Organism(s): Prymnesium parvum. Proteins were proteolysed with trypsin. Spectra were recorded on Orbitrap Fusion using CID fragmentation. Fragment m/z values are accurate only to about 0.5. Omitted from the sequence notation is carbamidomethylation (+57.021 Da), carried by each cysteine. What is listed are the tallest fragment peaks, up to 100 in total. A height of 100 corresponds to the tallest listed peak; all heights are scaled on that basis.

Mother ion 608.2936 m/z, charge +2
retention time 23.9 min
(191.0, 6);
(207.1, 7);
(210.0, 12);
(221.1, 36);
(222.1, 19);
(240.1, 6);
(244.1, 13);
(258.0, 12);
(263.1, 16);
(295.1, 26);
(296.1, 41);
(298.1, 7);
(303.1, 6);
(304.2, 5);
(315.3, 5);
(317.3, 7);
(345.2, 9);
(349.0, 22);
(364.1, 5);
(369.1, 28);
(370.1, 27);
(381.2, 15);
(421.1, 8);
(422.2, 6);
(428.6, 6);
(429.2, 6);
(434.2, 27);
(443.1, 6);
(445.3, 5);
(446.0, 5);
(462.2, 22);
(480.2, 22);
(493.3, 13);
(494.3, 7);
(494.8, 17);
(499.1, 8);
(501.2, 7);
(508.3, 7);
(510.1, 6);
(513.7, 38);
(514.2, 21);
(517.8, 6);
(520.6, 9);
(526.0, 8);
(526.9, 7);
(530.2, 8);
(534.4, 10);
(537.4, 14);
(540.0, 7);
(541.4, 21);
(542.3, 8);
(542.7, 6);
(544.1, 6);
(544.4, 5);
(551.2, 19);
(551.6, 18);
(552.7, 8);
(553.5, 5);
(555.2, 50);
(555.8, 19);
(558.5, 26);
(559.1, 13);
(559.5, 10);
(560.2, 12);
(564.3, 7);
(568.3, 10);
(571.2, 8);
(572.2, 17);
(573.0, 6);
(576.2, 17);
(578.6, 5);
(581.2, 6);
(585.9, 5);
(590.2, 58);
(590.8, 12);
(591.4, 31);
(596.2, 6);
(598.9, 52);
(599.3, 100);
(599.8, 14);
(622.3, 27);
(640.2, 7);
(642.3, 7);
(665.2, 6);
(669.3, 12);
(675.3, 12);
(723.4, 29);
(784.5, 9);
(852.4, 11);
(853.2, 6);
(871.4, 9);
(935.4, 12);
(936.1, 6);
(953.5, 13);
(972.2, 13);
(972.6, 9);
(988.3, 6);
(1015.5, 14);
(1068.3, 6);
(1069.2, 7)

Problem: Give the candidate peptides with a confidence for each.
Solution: LSGSSDGAPAEPK
Probability correct: 0.99

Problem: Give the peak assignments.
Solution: 240.1 -> b3-H2O, 244.1 -> y2, 258.0 -> b3, 317.3 -> a4, 345.2 -> b4, 541.4 -> y5, 542.3 -> y5 iso1, 599.3 -> p-H2O^2, 669.3 -> y7, 675.3 -> b8, 784.5 -> y8, 871.4 -> y9, 1015.5 -> y11

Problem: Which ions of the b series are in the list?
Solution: b3, b4 and b8.

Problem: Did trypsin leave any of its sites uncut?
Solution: Count: 0.

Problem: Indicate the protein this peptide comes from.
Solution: Clathrin heavy chain (AB1Y20_022690, A0AB34JH13), residues 291 to 303.